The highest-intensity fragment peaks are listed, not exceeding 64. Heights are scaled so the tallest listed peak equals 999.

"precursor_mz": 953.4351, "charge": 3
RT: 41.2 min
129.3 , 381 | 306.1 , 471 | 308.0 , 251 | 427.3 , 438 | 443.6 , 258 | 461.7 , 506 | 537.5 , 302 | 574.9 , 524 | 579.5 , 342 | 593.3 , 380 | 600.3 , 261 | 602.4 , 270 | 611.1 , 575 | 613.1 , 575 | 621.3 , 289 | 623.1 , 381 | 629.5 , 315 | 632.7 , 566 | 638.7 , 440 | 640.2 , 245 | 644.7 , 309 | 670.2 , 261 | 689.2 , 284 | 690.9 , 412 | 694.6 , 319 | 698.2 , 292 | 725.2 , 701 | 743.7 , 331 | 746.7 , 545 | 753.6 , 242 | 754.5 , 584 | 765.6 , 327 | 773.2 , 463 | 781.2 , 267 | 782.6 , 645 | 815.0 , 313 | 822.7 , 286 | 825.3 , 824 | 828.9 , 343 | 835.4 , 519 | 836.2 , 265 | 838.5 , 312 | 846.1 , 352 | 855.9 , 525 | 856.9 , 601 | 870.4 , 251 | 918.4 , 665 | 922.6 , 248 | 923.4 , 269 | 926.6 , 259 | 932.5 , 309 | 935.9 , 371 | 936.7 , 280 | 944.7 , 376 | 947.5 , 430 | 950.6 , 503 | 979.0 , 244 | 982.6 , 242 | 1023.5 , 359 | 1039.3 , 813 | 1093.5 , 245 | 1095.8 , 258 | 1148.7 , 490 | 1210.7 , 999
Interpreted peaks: 461.7 y(5)+; 835.4 y(9)+; 1023.5 y(11)+; 855.9 y(17)++; 1039.3 y(21)++; 782.6 b(10)+; 950.6 b(12)+; 1148.7 b(14)+; 574.9 b(14)++; 754.5 b(17)++; 918.4 b(20)++; 129.3 y(1)-H2O+; 922.6 a(12)+
Call: GKPDGAAGGAPAPTPDM[Oxidation]QAEGMADTSAATAK
Confidence: tentative, 60%
Next best: GKPDGAAGGAPAPTPDMQAEGM[Oxidation]ADTSAATAK - speculative, 30%
Species: Methylorubrum extorquens
Precursor neutral mass: 2857.283 Da

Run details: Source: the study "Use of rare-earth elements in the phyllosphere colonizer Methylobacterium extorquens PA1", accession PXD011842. Species sampled: Methylorubrum extorquens PA1. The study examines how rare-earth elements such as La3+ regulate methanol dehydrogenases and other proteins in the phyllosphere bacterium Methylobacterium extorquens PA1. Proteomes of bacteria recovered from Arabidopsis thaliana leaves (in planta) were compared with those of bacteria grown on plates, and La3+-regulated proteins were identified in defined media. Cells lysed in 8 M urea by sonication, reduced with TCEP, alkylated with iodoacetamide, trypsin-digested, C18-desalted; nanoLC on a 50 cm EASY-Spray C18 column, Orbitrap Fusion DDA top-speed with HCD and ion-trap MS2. Recorded for this sample: strain: PA1; material: bacterial cells; setting: in planta (Arabidopsis thaliana phyllosphere). Proteolysis: trypsin. Setup: Orbitrap Fusion, HCD. Expect fragment mass errors of up to 0.5 m/z.